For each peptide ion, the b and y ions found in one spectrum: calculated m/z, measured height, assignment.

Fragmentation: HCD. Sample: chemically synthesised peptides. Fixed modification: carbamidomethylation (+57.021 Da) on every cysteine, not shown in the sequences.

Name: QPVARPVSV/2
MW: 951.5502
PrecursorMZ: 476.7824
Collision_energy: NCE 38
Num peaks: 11
118.086 300 y1+
205.118 410 y2+
325.193 10 b6++
374.727 50 b7++
401.239 120 y4+
412.753 30 y8++
418.243 689 b8++
557.341 190 y5+
628.378 829 y6+
727.446 999 y7+
824.499 160 y8+

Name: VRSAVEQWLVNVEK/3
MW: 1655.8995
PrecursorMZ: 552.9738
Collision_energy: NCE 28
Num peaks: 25
147.113 80 y1+
256.177 20 b2+
257.161 20 b5++
276.155 100 y2+
294.671 20 y5++
321.682 130 b6++
351.213 70 y6++
375.224 80 y3+
385.711 90 b7++
414.246 190 b4+
444.253 70 y7++
478.751 170 b8++
489.267 380 y4+
508.282 20 y8++
513.314 569 b5+
535.293 70 b9++
588.335 999 y5+
642.357 569 b6+
691.383 20 b12++
701.419 819 y6+
770.416 789 b7+
887.499 450 y7+
956.495 220 b8+
1015.557 40 y8+
1069.579 30 b9+

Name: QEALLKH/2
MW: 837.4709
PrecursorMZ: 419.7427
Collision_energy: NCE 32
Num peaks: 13
156.077 999 y1+
255.674 20 y4++
258.108 40 b2+
284.172 120 y2+
291.192 50 y5++
329.146 40 b3+
342.208 30 b6++
397.256 100 y3+
442.230 20 b4+
510.340 60 y4+
581.377 80 y5+
683.409 20 b6+
710.420 10 y6+

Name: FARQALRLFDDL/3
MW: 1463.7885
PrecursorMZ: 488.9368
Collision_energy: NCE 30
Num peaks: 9
132.102 120 y1+
219.113 10 b2+
247.129 30 y2+
375.214 10 b3+
422.251 50 b7++
478.793 30 b8++
552.327 50 b9++
609.841 300 b10++
667.354 999 b11++